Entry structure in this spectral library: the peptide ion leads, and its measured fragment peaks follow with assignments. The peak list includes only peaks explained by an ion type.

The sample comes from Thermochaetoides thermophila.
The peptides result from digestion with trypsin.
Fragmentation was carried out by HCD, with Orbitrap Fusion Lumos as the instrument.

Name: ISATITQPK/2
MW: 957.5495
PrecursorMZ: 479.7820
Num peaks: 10
183.112 284 b2-H2O
201.123 392 b2
244.165 493 y2
254.149 150 b3-H2O
355.197 125 b4-H2O
473.271 332 y4
586.359 196 y5
687.402 307 y6
758.438 597 y7
845.471 999 y8
Certainty: 0.99

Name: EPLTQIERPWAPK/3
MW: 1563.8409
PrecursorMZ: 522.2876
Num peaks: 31
187.144 124 int. LT-CO
197.128 62 int. LT-H2O
199.108 23 a2
209.092 427 b2-H2O
215.139 87 int. LT
226.155 102 y2-H2O
230.114 108 int. TQ
244.165 505 y2
315.203 72 y3
325.187 29 int. LTQ-H2O
343.198 35 int. LTQ
355.177 20 int. PWA
377.722 71 y6++
423.224 101 b4-H2O
442.243 157 y7++
479.273 89 y12+++
498.785 415 y8++
551.282 24 b5-H2O
553.809 118 y9-H2O++
554.303 233 y9-NH3++
562.814 492 y9++
598.335 86 y5
604.333 49 y10-H2O++
613.338 999 y10++
660.875 66 y11-H2O++
669.880 541 y11++
718.406 20 y12++
883.477 125 y7
996.560 160 y8
1107.592 21 y9-NH3
1124.619 34 y9
Certainty: 0.99

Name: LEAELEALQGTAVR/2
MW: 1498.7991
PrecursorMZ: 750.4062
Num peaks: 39
183.076 27 int. EA-H2O
201.087 221 int. EA
215.139 344 a2
225.123 27 b2-H2O
243.134 619 b2
274.187 53 y2
296.160 38 b3-H2O
312.119 52 int. EAE-H2O
314.171 397 b3
330.130 96 int. EAE
345.224 48 y3
354.166 40 int. ELE-H2O
372.177 36 int. ELE
415.219 78 a4
425.203 79 b4-H2O
427.255 39 int. LEAL
443.214 297 b4
446.272 61 y4
503.294 420 y5
528.302 61 a5
538.286 26 b5-H2O
556.297 60 b5
613.340 36 y6-H2O
614.326 40 y6-NH3
631.352 464 y6
685.340 28 b6
744.436 473 y7
756.377 58 b7
798.442 34 y8-NH3
815.473 793 y8
926.504 72 y9-H2O
927.490 35 y9-NH3
944.515 999 y9
1057.599 687 y10
1168.631 47 y11-H2O
1186.640 287 y11
1257.677 560 y12
1368.715 22 y13-H2O
1386.717 37 y13
Certainty: 0.99

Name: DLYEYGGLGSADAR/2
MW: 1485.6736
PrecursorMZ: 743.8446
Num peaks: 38
201.123 335 a2
221.092 12 int. YG
229.118 316 b2
229.129 15 y2-NH3
246.156 482 y2
249.159 26 int. LY-CO
265.118 147 int. YE-CO
275.103 18 int. YE-H2O
277.155 25 int. LY
278.114 21 int. YGG
293.113 342 int. YE
361.181 32 y3
374.171 28 b3-H2O
391.198 12 int. YGGL
392.182 214 b3
432.220 32 y4
456.177 43 int. YEY
483.735 15 y10++
493.229 35 a4
503.214 14 b4-H2O
513.197 11 int. YEYG
519.252 72 y5
521.224 102 b4
558.260 15 y6-H2O
559.248 21 y6-NH3
576.274 391 y6
689.357 90 y7
746.379 261 y8
785.392 15 y9-H2O
786.375 27 y9-NH3
798.329 18 b7
803.400 964 y9
948.449 22 y10-H2O
949.436 19 y10-NH3
966.463 999 y10
1077.494 75 y11-H2O
1095.505 464 y11
1258.568 175 y12
Certainty: 0.99